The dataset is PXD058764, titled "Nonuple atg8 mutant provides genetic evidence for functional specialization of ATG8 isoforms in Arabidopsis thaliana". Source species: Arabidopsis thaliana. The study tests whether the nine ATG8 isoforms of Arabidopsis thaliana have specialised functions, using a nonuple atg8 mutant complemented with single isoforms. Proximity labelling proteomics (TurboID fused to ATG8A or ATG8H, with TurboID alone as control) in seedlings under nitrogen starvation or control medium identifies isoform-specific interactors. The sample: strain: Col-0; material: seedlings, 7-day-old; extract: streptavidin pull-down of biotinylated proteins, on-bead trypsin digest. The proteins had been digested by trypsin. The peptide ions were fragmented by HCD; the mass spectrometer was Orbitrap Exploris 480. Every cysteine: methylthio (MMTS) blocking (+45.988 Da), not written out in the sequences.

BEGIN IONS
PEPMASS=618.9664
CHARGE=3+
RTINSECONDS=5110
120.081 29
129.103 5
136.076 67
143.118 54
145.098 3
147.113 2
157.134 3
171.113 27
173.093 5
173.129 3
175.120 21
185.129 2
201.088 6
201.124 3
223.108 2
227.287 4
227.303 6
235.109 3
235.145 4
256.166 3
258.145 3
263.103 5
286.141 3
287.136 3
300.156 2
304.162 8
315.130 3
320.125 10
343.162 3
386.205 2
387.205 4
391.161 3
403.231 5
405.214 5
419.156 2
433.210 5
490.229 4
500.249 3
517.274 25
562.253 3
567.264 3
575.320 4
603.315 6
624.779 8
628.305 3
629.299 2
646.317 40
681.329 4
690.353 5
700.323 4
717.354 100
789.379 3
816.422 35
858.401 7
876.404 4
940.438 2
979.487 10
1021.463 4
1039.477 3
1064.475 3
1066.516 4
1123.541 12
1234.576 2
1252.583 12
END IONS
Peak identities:
717.354  y6
136.076  immonium Y
143.118  a2
646.317  y5
816.422  y7
120.081  immonium F
171.113  b2
517.274  y4
175.120  y1
1252.583  y11
1123.541  y10
979.487  y8
320.125  int. FDG
304.162  y2
858.401  b9-18
603.315  b6
201.088  int. AE
173.093  int. AE-28
403.231  y3
405.214  a4
263.103  int. FD
433.210  b4
1021.463  b10-18
1066.516  y9
876.404  b9
700.323  y6-17
575.320  a6
490.229  b5
235.109  int. FD-28
628.305  y5-18
789.379  b8
343.162  int. ENV
287.136  y2-17
1039.477  b10
315.130  int. AEN
286.141  int. DGI
500.249  y4-17
300.156  int. GIE
1234.576  y11-18
386.205  y3-17
Leading candidate: AVFDGIEGSYVAENVER
Match confidence: 99%
PTMs: none | Formula: C81H123N21O29 | Error: -1.2 ppm | Matched intensity: 87% | Bond coverage: 14 of 16 | Observed mass: 1853.877 Da